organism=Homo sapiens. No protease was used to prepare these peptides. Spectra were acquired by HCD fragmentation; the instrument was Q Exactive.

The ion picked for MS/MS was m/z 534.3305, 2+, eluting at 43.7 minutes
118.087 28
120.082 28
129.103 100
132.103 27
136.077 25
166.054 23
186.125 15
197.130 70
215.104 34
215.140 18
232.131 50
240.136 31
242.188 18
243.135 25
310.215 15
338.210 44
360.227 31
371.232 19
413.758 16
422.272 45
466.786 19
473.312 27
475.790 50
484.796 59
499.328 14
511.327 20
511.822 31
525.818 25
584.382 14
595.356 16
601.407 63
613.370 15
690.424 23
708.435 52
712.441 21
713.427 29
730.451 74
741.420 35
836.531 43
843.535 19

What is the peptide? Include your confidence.
[Gln->pyro-Glu]-QIIEKLKNV
Assignment confidence: 99%

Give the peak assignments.
- y(6), 730.451
- a(2), 197.130
- y(5), 601.407
- b(6), 708.435
- b(8)²⁺, 475.790
- y(2), 232.131
- y(7)²⁺, 422.272
- b(3), 338.210
- b(7), 836.531
- y(2)-NH3, 215.104
- y(3), 360.227
- y(6)-NH3, 713.427
- y(1), 118.087
- y(4), 473.312
- p-NH3²⁺, 525.818
- internal-IE, 243.135
- b(6)-H2O, 690.424
- y(6)-H2O, 712.441
- y(7), 843.535
- internal-IEK, 371.232
- b(8)-H2O²⁺, 466.786
- internal-IE-CO, 215.140
- internal-KL, 242.188
- y(7)-NH3²⁺, 413.758
- a(3), 310.215
- internal-EKLK, 499.328
- y(5)-NH3, 584.382

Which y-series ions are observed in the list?
y1, y2, y3, y4, y5, y6 and y7.

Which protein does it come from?
ATP-binding cassette sub-family A member 13 (ABCA13, Q86UQ4), residues 1954 to 1962.

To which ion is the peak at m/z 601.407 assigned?
Peak m/z 601.407 -> y(5): the last 5 residues (KLKNV), charge 1+.

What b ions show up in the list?
b3, b6, b7 and b8.